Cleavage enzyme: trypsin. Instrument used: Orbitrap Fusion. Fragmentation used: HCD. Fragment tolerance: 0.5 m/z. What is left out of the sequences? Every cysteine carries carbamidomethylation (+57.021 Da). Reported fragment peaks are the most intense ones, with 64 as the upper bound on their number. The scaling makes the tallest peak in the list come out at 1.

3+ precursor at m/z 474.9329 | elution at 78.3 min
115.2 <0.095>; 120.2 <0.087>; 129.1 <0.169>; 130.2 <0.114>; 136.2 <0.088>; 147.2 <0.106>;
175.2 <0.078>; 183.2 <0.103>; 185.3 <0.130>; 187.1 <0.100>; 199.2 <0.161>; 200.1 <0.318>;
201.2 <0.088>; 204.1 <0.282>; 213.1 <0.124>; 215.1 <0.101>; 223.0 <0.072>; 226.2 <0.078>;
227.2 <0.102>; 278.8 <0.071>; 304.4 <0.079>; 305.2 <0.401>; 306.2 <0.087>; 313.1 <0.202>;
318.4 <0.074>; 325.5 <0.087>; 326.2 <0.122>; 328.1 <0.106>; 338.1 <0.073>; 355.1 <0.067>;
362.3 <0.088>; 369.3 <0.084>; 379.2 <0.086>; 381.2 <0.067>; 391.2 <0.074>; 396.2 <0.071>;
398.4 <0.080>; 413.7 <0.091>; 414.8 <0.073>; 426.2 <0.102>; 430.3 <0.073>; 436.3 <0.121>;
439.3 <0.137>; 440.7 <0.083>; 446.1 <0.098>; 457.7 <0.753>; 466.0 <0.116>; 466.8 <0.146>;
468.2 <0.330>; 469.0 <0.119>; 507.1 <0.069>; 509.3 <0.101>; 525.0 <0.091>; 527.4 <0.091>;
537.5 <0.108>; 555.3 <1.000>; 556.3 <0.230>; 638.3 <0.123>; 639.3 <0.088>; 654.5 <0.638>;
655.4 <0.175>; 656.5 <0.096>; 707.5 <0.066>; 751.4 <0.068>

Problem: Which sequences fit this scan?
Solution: AQLLETLVSYTGK (confidence 99%)

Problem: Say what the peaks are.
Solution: 147.2 is y(1), 204.1 is y(2), 305.2 is y(3), 468.2 is y(4), 654.5 is y(6), 200.1 is b(2), 313.1 is b(3), 129.1 is y(1)-H2O, 187.1 is y(2)-NH3, 751.4 is b(7)-H2O, 527.4 is a(5), 555.3 is y(5) or b(5), 136.2 is imm Y, 655.4 is y(6) isotope

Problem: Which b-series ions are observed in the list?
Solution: b2 and b3.

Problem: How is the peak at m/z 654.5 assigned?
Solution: It is y(6) at m/z 654.5: the last 6 residues (VSYTGK), charge 1+.

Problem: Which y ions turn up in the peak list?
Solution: y1, y2, y3, y4 and y6.